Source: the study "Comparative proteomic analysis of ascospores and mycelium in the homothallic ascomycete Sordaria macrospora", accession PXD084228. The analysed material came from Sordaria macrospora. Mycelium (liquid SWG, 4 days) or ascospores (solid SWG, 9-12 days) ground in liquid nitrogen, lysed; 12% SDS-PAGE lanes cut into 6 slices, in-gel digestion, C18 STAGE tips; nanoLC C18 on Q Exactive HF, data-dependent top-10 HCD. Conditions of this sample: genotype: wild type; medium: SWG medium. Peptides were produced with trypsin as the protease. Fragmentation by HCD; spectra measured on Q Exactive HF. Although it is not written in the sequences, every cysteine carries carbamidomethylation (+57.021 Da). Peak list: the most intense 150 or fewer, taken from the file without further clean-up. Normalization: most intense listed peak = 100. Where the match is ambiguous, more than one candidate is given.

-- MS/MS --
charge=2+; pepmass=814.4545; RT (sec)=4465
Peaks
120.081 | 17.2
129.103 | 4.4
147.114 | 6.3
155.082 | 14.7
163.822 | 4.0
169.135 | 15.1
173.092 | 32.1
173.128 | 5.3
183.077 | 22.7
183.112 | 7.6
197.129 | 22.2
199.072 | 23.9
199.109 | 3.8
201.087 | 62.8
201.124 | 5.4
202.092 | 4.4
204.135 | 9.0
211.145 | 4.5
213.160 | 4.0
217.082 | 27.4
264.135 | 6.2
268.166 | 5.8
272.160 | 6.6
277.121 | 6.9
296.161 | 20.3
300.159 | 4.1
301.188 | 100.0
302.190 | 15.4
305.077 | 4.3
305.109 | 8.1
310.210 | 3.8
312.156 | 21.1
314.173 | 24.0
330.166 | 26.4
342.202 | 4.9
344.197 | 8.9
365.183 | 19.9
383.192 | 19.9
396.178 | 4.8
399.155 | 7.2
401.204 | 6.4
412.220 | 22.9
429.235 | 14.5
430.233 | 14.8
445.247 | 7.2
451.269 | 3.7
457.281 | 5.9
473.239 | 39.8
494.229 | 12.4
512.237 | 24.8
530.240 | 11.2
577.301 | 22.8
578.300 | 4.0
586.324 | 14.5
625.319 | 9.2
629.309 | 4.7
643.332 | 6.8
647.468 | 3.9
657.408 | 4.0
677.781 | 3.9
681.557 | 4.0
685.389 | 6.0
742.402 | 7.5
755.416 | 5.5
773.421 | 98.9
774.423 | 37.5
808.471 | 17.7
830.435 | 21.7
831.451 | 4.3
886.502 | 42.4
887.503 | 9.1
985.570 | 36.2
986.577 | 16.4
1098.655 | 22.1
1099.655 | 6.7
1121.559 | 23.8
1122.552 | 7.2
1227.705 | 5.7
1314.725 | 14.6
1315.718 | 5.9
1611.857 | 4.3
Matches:
1) EALSEIVLPVFEPGK (99%)
Error: +4.6 ppm; Explained intensity: 83%; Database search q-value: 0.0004; Precursor neutral mass: 1626.894 Da; Stretches of unproven order: E1-A2, P9-V10
Peak identities:
* 301.188 = y3
* 773.421 = y7
* 201.087 = b2
* 886.502 = y8
* 473.239 = int. PVFE
* 774.423 = y7+i
* 985.570 = y9
* 173.092 = a2
* 217.082 = int. SE
* 330.166 = int. LSE
* 512.237 = b5-H2O
* 314.173 = b3
* 199.072 = int. SE-H2O
* 412.220 = y4-H2O
* 577.301 = y5
* 183.077 = b2-H2O
* 197.129 = int. PV
* 1098.655 = y10
* 312.156 = int. LSE-H2O
* 296.161 = b3-H2O
* 383.192 = b4-H2O
* 120.081 = Imm-F
* 986.577 = y9+i
* 302.190 = y3+i
* 169.135 = int. PV-CO
* 430.233 = y4
* 155.082 = int. PG
* 1314.725 = y12
* 429.235 = int. SEIV
* 530.240 = b5
* 625.319 = b6-H2O
* 887.503 = y8+i
* 204.135 = y2
* 344.197 = int. PVF
* 183.112 = int. LS-H2O
* 742.402 = b7
* 277.121 = int. FE
* 643.332 = b6
* 1099.655 = y10+i
* 272.160 = int. ALS
* 401.204 = b4
* 147.114 = y1
* 1315.718 = y12+i
* 457.281 = int. LPVF
* 1227.705 = y11
* 755.416 = y7-H2O
* 201.124 = int. LS
* 173.128 = int. LS-CO
* 342.202 = int. EIV
* 211.145 = int. LP
* 129.103 = y1-H2O
* 202.092 = b2+i
* 213.160 = int. IV
* 578.300 = y5+i
Further peaks fit a co-eluting peptide: HLSLPLFPTTTIGSFPQTSEIR (3+, m/z 814.77): b4 451.269, b7 808.471, y7 830.435, y10 1121.559